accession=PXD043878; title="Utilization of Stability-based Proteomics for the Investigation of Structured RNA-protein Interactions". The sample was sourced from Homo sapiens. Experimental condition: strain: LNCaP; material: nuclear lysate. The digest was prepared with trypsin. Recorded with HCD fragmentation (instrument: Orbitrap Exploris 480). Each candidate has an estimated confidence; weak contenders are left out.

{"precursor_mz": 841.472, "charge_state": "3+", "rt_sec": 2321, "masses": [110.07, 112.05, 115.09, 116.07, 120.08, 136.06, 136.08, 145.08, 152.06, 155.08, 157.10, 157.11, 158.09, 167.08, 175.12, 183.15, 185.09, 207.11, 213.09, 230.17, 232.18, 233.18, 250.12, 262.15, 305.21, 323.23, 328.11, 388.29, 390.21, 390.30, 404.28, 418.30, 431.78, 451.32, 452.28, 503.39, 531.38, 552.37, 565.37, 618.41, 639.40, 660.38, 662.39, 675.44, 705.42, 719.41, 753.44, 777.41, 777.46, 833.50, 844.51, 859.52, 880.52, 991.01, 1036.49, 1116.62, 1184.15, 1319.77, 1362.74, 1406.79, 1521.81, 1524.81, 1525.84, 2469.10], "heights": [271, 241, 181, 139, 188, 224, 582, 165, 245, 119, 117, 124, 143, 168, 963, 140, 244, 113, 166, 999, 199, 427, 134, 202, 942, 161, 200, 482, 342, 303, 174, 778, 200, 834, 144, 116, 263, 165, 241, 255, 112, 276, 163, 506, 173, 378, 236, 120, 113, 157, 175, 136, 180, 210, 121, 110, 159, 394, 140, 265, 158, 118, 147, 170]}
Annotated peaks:
m/z 175.12: y1
m/z 262.15: y2
m/z 880.52: y5
m/z 1319.77: y9
m/z 660.38: y9^2
m/z 1406.79: y10
m/z 418.30: b1
m/z 531.38: b2
m/z 618.41: b3
m/z 675.44: b4
m/z 859.52: b6
m/z 1116.62: b8
m/z 157.11: y1-18
m/z 158.09: y1-17
m/z 390.30: a1
m/z 503.39: a2
m/z 305.21: intact tag
Peptide: [+304.2071]-LLSGPSQESPQTLGK[+304.2071]ESR
Estimated probability: 99%
PTMs: a TMTpro tag on the N-terminus and a TMTpro tag on K15
Theoretical neutral mass: 2521.3997 Da
Explained intensity: 35%
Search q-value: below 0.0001
Species: Homo sapiens
Measured neutral mass: 2521.394 Da
Order not shown by the fragments: P5-S6, Q7-E8, P10-L13, G14-E16